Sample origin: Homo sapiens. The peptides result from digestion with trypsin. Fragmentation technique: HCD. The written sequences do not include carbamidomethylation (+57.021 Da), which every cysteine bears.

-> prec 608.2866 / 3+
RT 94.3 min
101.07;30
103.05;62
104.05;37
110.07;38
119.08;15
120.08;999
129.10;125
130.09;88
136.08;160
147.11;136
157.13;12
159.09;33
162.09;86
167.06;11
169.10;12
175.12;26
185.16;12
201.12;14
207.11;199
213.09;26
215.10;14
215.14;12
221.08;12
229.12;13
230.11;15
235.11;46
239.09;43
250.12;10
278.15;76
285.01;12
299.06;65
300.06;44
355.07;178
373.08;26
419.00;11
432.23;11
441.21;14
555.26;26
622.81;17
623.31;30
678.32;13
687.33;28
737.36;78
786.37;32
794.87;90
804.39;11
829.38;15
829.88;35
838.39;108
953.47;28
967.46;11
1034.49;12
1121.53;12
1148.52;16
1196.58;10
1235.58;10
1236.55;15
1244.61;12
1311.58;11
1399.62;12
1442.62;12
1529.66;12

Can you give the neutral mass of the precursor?
Taking the proton mass 1.00728 off the m/z and then multiplying by 3 gives 1821.838 Da.

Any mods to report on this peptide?
No reportable modification.

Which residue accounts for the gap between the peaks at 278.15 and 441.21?
The residue matching the gap of 163.06 is tyrosine (Y), residue mass 163.06.

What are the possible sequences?
1. FSDTQYQRIENYMK (prob. 0.99)

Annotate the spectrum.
{"120.08": "Imm-F", "207.11": "a2", "136.08": "Imm-Y", "147.11": "y1", "129.10": "y1-H2O", "838.39": "y13++", "794.87": "y12++", "130.09": "y1-NH3", "737.36": "y11++", "278.15": "y2", "235.11": "b2", "104.05": "Imm-M", "786.37": "y12-NH3++", "101.07": "Imm-Q", "555.26": "y4", "622.81": "y9++", "829.38": "y13-H2O++", "230.11": "internal TQ", "441.21": "y3", "1244.61": "y9", "1121.53": "b9-H2O"}